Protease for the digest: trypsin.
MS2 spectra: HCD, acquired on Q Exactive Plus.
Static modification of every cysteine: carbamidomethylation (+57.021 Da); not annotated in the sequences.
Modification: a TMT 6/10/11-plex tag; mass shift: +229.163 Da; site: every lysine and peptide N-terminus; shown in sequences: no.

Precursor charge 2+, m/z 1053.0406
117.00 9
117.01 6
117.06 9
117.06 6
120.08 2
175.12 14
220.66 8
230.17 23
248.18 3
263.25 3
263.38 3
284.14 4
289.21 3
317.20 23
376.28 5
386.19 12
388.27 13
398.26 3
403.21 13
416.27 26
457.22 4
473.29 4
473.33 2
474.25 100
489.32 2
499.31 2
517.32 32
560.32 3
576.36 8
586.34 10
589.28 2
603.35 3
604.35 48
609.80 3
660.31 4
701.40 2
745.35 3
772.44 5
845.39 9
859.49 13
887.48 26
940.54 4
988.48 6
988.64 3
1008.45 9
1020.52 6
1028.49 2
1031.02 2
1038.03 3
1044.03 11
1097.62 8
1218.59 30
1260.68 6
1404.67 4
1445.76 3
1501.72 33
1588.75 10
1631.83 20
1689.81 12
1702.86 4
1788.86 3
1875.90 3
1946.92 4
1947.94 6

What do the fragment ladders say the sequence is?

Precursor m/z 1053.0406 at 2+ works out to 2104.067 Da neutral mass.

y series, C-terminal residue first, counted from water plus a proton (19.018):
y1 175.12: +156.10 = R
y3 403.21: +228.09 = possibly M + P, or N + N (order not shown)
y4 474.25: +71.04 = A
y5 589.28: +115.03 = D
y6 660.31: +71.03 = A
y8 845.39: +185.08 = possibly A + N, or G + Q (order not shown)
y9 1008.45: +163.06 = Y
y11 1218.59: +210.14 = possibly L/I + P (order not shown)
y12 1404.67: +186.08 = W
y13 1501.72: +97.05 = P
y14 1588.75: +87.03 = S
y15 1689.81: +101.06 = T
y16 1788.86: +99.05 = V
End of the y ladder to MH+: 316.21 = S with the terminal +229.16

Take a proton (1.007) as the start and read the b series from the N-terminus:
b1 317.20: +316.19 = S with the terminal +229.16
b2 416.27: +99.07 = V
b3 517.32: +101.05 = T
b4 604.35: +87.03 = S
b5 701.40: +97.05 = P
b6 887.48: +186.08 = W
b8 1097.62: +210.14 = possibly L/I + P (order not shown)
b9 1260.68: +163.06 = Y
b11 1445.76: +185.08 = possibly A + N, or G + Q (order not shown)
b ion 1631.83: +186.07 = possibly W, or A + D, or E + G (order not shown)
b ion 1702.86: +71.03 = A
Between the last b ion and the whole peptide (MH+ - H2O): 384.20 = a stretch of undetermined residues

Combined: SVTSPW[210.14 Da]Y[185.08 Da]ADA[228.09 Da]R. These steps give only the mass of each gap.

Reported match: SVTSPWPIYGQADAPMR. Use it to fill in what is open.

The gap of 210.14 is PI, calculated 210.137.
The gap of 185.08 is GQ, calculated 185.080.
The gap of 228.09 is PM, calculated 228.093.
Peptide mass: 2104.061 Da (calculated).

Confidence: very strong, 99%
Annotated peaks:
175.12: y1
403.21: y3
474.25: y4
589.28: y5
660.31: y6
845.39: y8
1008.45: y9
1218.59: y11
609.80: y11^2
1404.67: y12
1501.72: y13
1588.75: y14
1689.81: y15
1788.86: y16
317.20: b1
416.27: b2
517.32: b3
604.35: b4
701.40: b5
887.48: b6
1097.62: b8
1260.68: b9
1445.76: b11
1631.83: b13
1702.86: b14
386.19: y3-17
457.22: y4-17
398.26: b2-18
499.31: b3-18
586.34: b4-18
289.21: a1
388.27: a2
489.32: a3
576.36: a4
859.49: a6
1044.03: precursor-18^2
284.14: int(PW)
230.17: intact tag